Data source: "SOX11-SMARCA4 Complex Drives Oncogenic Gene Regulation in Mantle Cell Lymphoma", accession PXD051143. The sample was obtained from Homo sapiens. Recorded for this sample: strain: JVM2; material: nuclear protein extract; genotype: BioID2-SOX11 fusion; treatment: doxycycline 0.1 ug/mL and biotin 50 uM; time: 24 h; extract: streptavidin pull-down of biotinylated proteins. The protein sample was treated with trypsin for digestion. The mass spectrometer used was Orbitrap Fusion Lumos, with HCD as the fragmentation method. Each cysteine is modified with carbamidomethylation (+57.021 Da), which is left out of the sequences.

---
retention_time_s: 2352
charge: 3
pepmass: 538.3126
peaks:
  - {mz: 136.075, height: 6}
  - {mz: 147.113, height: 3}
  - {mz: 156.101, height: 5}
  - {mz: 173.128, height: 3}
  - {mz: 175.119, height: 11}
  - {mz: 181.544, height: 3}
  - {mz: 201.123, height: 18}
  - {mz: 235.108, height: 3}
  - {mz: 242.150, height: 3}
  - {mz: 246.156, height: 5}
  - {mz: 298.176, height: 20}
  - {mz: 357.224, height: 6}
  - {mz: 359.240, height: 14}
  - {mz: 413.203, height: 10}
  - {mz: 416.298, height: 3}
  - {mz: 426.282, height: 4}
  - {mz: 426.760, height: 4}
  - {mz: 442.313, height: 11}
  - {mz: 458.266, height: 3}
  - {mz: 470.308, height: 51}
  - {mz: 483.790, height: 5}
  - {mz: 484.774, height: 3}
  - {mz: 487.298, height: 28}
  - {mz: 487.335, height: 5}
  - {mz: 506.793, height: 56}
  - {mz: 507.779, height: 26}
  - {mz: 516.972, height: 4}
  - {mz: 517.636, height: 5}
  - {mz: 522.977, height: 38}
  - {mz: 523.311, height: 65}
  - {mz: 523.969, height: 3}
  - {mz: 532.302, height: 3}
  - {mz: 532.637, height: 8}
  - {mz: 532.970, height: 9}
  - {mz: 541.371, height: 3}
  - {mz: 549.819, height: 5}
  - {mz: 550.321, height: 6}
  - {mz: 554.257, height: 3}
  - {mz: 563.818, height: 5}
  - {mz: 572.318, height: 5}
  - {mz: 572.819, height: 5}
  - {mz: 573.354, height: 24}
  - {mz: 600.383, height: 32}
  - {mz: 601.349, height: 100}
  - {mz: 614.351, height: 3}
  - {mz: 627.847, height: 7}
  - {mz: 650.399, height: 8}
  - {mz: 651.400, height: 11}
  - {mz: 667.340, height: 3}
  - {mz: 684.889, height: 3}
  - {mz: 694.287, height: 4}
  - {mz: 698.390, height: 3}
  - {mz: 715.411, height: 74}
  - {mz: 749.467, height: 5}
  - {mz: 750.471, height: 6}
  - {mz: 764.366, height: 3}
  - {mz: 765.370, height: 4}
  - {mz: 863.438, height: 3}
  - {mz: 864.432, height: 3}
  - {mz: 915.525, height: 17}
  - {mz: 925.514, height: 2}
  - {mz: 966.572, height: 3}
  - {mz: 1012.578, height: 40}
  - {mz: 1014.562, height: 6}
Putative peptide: RVTIMPK(lac)DIQLAR
Assignment confidence: 75%
Competing matches: another sequence or form (prob. 25%)
Precursor neutral mass: 1611.916 Da
Assigned peaks:
b5 601.349
y6 715.411
y8^2 506.793
b4 470.308
y8 1012.578
y5 600.383
y4 487.298
a5 573.354
int PK(lac) 298.176
int VT 201.123
y7 915.525
y3 359.240
a4 442.313
y1 175.119
int PK(lac)D 413.203
precursor-17^3 isotope 532.970
precursor-17^3 532.637
b10^2 627.847
b3 357.224
y2 246.156
y9^2 isotope 572.819
b9^2 563.818
y9^2 572.318
y7^2 458.266
int VT-28 173.128
precursor-18^3 532.302
int IQ 242.150